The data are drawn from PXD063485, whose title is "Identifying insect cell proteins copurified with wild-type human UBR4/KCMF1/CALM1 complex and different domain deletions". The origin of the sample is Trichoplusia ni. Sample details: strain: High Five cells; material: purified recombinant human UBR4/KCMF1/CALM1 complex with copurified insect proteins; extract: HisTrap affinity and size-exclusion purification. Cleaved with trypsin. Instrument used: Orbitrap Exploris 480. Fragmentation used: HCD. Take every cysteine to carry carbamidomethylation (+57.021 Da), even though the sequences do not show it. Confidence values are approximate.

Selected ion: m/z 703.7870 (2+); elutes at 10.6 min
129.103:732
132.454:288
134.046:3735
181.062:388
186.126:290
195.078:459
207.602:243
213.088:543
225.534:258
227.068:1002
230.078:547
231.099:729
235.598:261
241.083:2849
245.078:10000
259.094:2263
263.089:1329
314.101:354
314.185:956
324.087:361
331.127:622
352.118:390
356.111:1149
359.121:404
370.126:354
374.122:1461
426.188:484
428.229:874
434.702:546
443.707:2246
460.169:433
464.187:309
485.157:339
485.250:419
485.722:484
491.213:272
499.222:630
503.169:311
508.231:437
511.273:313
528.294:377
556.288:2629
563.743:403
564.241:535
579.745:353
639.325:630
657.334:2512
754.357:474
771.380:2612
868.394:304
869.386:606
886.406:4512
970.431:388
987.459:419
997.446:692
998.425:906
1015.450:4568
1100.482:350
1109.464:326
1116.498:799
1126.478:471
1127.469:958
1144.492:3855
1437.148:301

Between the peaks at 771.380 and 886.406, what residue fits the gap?
gap=115.026; residue=aspartate (D); residue mass=115.027

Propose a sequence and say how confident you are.
KGQGGGATNDEEED, probability 99%

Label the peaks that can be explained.
y1 134.046
b2 186.126
int ND 230.078
int EE-CO 231.099
int EE-H2O 241.083
y2-H2O 245.078
int EE 259.094
y2 263.089
b3 314.185
int TND 331.127
int NDE 359.121
y3-H2O 374.122
b5 428.229
b10-H2O 2+ 434.702
b10 2+ 443.707
int TNDE 460.169
b6 485.250
b11-H2O 2+ 499.222
y4-H2O 503.169
b11 2+ 508.231
a7 528.294
b7 556.288
b12-H2O 2+ 563.743
b12-NH3 2+ 564.241
b8-H2O 639.325
b8 657.334
b9-NH3 754.357
b9 771.380
b10-H2O 868.394
b10-NH3 869.386
b10 886.406
a11 987.459
b11-H2O 997.446
b11-NH3 998.425
b11 1015.450
a12 1116.498
b12-H2O 1126.478
b12-NH3 1127.469
b12 1144.492

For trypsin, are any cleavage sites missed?
No cut occurred after K1, so the count is 1.

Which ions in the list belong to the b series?
b2, b3, b5, b6, b7, b8, b9, b10, b11 and b12.

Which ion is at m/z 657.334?
Identity of m/z 657.334: b8 - the first 8 residues (KGQGGGAT), charge 1+.